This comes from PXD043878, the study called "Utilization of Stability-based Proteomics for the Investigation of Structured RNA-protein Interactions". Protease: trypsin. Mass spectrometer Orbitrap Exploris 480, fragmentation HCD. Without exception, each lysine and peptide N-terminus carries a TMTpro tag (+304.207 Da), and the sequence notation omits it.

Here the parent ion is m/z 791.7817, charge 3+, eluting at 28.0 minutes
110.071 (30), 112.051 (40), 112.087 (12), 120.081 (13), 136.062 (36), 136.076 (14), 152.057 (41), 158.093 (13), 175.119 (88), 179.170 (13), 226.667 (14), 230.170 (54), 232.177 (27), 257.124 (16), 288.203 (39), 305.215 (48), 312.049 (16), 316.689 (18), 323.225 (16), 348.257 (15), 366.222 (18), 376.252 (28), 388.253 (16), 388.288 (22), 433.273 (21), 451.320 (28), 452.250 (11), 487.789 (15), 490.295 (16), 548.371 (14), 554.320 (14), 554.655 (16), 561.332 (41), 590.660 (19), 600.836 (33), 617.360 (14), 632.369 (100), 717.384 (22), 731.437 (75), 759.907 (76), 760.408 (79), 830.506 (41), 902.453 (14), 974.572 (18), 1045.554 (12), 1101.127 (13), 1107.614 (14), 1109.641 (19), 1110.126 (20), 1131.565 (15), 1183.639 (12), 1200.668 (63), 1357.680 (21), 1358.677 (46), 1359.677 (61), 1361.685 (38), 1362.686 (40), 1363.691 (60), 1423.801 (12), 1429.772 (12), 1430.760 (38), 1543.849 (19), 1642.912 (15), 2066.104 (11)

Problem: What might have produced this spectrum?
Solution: AGGAAVVITEPEHTKER [firm]

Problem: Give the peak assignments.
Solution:
175.119: y1
974.572: y5
487.789: y5^2+
1200.668: y7
600.836: y7^2+
1430.760: y9
1543.849: y10
1642.912: y11
376.252: b1
433.273: b2
490.295: b3
561.332: b4
632.369: b5
731.437: b6
830.506: b7
158.093: y1-NH3
1183.639: y7-NH3
348.257: a1
257.124: internal-GGAA
110.071: imm H
112.087: imm R-NH3
305.215: tag ion

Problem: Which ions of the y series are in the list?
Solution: y1, y5, y7, y9, y10 and y11.

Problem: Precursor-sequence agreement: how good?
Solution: Theoretical m/z = 791.7842, thus error = -3.2 ppm.